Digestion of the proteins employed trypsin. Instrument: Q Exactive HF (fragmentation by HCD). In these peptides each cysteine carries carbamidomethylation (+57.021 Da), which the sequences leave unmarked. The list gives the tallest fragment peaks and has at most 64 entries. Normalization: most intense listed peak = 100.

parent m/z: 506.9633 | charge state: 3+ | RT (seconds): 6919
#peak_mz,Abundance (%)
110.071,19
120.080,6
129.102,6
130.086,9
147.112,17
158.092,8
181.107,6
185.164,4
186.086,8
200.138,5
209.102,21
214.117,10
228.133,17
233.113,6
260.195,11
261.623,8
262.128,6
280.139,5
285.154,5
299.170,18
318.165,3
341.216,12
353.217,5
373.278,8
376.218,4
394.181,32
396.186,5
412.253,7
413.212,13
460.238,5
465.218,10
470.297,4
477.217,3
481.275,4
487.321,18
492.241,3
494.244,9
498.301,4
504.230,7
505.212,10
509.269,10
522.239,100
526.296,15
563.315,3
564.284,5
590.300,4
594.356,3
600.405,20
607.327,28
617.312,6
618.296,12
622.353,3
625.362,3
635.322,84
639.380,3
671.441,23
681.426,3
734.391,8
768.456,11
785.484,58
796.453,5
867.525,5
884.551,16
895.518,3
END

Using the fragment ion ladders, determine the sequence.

Neutral mass 1517.868 Da (precursor m/z 506.9633, 3+).

Reading the y ions from the C-terminus, with water plus a proton (19.018) as the start:
y1 147.112: +128.094 = K
y2 260.195: +113.083 = L/I
y3 373.278: +113.083 = L/I
y4 487.321: +114.043 = N
y5 600.405: +113.084 = L/I
y6 671.441: +71.036 = A
y7 785.484: +114.043 = N
y8 884.551: +99.067 = V
End of the y ladder to MH+: 634.32 = residues not identified by this step

The b-ion series, read from the N-terminus, with a start of 1.007 (one proton):
b2 209.102: +208.095 = maybe A + H; order not shown
b3 280.139: +71.037 = A
b4 394.181: +114.042 = N
b5 465.218: +71.037 = A
b6 522.239: +57.021 = G
b7 635.322: +113.083 = L/I
b8 734.391: +99.069 = V

Combined: {208.095}ANAGLVNALNLLK. These steps give only the mass of each gap. L = Leu or Ile.

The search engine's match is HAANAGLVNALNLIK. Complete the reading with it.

208.095: HA, 208.096 by calculation
Calculated mass 1517.868 Da; observed 1517.868 Da.

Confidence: 99%
Identified fragments: 147.112 -> y1, 260.195 -> y2, 373.278 -> y3, 487.321 -> y4, 600.405 -> y5, 671.441 -> y6, 785.484 -> y7, 884.551 -> y8, 209.102 -> b2, 280.139 -> b3, 394.181 -> b4, 465.218 -> b5, 233.113 -> b5(2+), 522.239 -> b6, 261.623 -> b6(2+), 635.322 -> b7, 318.165 -> b7(2+), 734.391 -> b8, 460.238 -> b10(2+), 129.102 -> y1-H2O, 130.086 -> y1-NH3, 470.297 -> y4-NH3, 768.456 -> y7-NH3, 867.525 -> y8-NH3, 262.128 -> b3-H2O, 504.230 -> b6-H2O, 505.212 -> b6-NH3, 617.312 -> b7-H2O, 618.296 -> b7-NH3, 181.107 -> a2, 494.244 -> a6, 607.327 -> a7, 158.092 -> int. AN-CO, 186.086 -> int. AN, 200.138 -> int. LN-CO, 214.117 -> int. VN, 228.133 -> int. LN, 285.154 -> int. VNA, 299.170 -> int. NAL, 341.216 -> int. LNL, 412.253 -> int. ALNL, 413.212 -> int. NALN, 110.071 -> imm. H